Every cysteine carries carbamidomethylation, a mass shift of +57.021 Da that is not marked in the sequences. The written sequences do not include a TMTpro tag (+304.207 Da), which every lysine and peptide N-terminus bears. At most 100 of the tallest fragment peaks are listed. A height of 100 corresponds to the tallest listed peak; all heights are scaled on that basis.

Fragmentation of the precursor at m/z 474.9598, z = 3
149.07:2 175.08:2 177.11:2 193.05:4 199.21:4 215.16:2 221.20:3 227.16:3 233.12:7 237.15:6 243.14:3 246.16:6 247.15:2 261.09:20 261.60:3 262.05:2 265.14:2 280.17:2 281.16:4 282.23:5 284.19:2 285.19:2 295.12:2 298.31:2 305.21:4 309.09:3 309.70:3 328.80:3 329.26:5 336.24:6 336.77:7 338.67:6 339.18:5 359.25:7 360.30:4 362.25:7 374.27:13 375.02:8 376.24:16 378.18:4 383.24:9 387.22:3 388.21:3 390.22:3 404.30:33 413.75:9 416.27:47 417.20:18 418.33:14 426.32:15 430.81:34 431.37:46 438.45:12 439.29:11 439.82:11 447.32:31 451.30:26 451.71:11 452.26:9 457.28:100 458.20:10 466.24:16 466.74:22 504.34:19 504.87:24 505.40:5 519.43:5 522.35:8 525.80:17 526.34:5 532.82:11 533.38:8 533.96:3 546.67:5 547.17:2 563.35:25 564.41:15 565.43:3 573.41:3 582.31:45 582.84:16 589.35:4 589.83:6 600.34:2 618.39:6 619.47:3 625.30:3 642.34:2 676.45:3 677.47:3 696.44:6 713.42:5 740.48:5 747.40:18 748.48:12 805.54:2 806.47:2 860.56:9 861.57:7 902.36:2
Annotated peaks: 175.08 is y1; 246.16 is y2; 359.25 is y3; 416.27 is y4; 417.20 is y4 M+1; 430.81 is b5(2+); 504.34 is b6(2+); 519.43 is b2; 532.82 is b7(2+); 563.35 is y5; 618.39 is b3; 676.45 is y6; 747.40 is b4; 805.54 is y7; 860.56 is b5
Peptide: TLVELFGLAR (confidence 90%)
PTMs: only the fixed ones
Formula: C60[13C]7H112N14[15N]2O17
Calculated mass: 1421.8567 Da
Mass error: +0.6 ppm
Matched intensity: 21%
Protein match: DNA-directed RNA polymerase subunit alpha (rpoA, A0A291QDG2)
Residues the ladder does not order: T1-L2

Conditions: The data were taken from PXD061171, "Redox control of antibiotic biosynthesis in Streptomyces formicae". Organism of origin: Streptomyces formicae. The sample: material: whole-cell biomass; medium: SFM agar; time: 5 days growth. For digestion, trypsin was used. Fragmentation was carried out by CID, with Orbitrap Eclipse as the instrument. Fragment tolerance: 0.5 m/z.